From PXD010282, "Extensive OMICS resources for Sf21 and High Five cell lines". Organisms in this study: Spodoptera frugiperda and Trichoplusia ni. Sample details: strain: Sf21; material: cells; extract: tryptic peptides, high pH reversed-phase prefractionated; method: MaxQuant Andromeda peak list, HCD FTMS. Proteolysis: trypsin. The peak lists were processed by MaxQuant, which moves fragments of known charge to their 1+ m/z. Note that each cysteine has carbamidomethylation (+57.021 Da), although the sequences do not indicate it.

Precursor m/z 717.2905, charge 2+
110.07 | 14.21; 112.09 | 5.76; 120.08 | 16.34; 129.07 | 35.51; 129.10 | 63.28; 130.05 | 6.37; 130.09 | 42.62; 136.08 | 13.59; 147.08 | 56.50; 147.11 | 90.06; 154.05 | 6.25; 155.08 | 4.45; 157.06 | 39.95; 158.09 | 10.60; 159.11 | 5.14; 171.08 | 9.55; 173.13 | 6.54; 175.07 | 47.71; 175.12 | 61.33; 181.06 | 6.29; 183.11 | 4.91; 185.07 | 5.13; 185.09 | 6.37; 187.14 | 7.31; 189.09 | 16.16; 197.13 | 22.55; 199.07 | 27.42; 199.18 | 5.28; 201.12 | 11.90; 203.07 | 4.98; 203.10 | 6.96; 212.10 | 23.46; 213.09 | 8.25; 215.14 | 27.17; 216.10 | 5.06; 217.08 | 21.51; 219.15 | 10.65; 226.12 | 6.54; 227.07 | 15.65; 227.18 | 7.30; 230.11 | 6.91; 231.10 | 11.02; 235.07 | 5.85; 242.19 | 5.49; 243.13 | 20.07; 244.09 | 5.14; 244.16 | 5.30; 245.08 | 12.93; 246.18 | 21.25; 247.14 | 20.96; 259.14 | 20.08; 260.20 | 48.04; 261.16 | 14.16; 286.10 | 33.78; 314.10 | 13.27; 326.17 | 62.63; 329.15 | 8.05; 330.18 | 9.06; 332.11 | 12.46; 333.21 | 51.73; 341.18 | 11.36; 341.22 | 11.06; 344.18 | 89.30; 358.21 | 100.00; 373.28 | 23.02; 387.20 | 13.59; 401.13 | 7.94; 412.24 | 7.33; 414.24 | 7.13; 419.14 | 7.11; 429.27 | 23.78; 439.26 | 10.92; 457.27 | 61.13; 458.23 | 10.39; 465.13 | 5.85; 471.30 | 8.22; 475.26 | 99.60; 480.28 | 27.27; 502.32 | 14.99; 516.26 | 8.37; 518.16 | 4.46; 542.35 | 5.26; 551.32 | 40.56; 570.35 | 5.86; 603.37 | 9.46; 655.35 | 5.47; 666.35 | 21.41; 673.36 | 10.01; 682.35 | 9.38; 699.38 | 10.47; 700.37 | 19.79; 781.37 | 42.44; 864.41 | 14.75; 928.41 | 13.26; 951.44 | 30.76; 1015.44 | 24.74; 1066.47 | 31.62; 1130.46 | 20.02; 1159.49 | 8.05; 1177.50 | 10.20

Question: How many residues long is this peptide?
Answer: Length: 13 residues.

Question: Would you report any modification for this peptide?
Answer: Yes. Modification(s): oxidation on M6.

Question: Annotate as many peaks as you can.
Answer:
  147.11 y1 +K
  246.18 y2 +V
  333.21 y3 +S
  480.28 y4 +F
  551.32 y5 +A
  666.35 y6 +D
  781.37 y7 +D
  928.41 y8 +M[+15.9949]
  1015.44 y9 +S
  1130.46 y10 +D
  175.07 b2 +SS
  419.14 b4 +ED
  129.10 y1-H2O
  130.09 y1-NH3
  864.41 y8-CH4SO
  951.44 y9-CH4SO
  1066.47 y10-CH4SO
  157.06 b2-H2O
  286.10 b3-H2O
  401.13 b4-H2O
  147.08 a2
  314.10 int(SED-H2O)
  332.11 int(SED)
  465.13 int(DSM[+15.9949]D)
  120.08 imm F

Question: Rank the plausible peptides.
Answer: SSEDSM[+15.9949]DDAFSVK
Est. probability: 99%

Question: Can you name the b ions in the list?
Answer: b2 and b4.

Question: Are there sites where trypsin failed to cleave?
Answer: There are none.

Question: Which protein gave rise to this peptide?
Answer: Leucine-rich repeat flightless-interacting protein 2 (LOC118267116, A0A9R0EIH4, Spodoptera frugiperda), residues 191 to 203; it is shared, with other genes numbering 1.